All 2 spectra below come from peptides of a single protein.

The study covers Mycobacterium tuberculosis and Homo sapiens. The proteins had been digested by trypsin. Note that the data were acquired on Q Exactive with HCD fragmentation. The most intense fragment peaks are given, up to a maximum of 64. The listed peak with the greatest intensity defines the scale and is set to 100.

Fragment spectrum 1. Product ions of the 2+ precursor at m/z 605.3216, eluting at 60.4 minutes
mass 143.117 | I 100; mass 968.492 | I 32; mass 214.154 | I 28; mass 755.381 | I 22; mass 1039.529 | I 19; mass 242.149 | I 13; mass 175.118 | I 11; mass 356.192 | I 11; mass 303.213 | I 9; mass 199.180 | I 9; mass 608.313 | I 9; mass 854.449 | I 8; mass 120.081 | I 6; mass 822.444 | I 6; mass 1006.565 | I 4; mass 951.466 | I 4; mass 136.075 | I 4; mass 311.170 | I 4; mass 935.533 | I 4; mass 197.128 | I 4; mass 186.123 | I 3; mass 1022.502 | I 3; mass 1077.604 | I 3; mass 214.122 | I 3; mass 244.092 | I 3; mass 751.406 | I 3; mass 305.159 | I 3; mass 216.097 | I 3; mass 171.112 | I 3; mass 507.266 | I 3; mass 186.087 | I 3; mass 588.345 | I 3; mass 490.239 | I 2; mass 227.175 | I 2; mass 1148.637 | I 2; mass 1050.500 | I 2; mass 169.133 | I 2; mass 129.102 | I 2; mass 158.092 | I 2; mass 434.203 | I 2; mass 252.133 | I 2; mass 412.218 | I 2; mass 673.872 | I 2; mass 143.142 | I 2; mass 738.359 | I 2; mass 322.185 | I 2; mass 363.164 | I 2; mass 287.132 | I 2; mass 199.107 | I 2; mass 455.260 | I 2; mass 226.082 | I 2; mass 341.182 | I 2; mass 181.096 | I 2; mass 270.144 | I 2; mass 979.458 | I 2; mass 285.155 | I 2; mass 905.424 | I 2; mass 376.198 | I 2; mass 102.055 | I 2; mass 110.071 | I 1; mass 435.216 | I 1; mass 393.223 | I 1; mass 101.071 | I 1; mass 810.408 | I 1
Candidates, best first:
  [+57.0215]-IANVFTNAFR (85%)
  anything else (15%)
Ions assigned: 120.081: immonium F, 143.117: a1, 158.092: y1-NH3, 171.112: b1, 175.118: y1, 186.087: internal AN, 214.154: a2, 216.097: internal TN, 242.149: b2, 285.155: internal ANV, 287.132: internal TNA, 305.159: y2-NH3, 322.185: y2, 356.192: b3, 363.164: internal FTN, 376.198: y3-NH3, 393.223: y3, 434.203: internal FTNA, 455.260: b4, 490.239: y4-NH3, 507.266: y4, 608.313: y5, 738.359: y6-NH3, 755.381: y6, 854.449: y7, 951.466: y8-NH3, 968.492: y8, 1022.502: y9-NH3, 1039.529: y9

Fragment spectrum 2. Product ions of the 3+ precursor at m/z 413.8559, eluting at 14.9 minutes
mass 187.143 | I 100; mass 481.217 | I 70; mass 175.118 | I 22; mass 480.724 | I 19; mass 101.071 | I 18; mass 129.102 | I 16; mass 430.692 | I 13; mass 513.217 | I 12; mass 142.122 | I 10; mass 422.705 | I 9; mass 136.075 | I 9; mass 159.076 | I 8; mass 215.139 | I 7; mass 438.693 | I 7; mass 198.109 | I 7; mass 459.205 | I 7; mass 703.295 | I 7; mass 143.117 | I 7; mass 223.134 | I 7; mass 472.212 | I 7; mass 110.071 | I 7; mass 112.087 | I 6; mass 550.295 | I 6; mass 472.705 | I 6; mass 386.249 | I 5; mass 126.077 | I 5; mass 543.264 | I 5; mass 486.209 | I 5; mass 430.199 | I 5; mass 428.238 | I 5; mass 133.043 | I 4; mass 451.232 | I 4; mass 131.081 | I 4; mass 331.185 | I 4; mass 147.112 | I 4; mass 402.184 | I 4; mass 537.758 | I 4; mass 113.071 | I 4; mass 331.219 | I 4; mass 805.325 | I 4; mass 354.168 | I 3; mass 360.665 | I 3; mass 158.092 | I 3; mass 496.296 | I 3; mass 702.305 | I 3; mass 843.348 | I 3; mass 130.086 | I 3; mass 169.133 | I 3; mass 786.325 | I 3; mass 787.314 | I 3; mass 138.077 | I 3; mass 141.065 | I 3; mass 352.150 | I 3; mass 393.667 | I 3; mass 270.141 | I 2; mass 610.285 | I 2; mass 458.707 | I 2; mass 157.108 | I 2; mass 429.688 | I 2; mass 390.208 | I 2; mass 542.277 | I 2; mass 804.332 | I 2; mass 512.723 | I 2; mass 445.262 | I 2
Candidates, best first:
  TITGM[+15.9949]C[+57.0215]N[+0.9840]NRR (99%)
Ions assigned: 112.087: immonium R-NH3, 133.043: immonium C(cam), 157.108: y1-H2O, 158.092: y1-NH3, 175.118: y1, 187.143: a2, 215.139: b2, 223.134: y3(2+), 331.219: y2, 352.150: y5-NH3(2+), 360.665: y5(2+), 428.238: y3-NH3, 445.262: y3, 481.217: y8-CH4SO(2+), 513.217: y8(2+), 542.277: y4-H2O, 543.264: y4-NH3, 703.295: y5-NH3

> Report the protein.
Myeloperoxidase (MPO, P05164, Homo sapiens).

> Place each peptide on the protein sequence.
TITGMCNNRR (175-184), IANVFTNAFR (490-499).

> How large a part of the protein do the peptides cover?
In residues: 20 of 745, or 3%.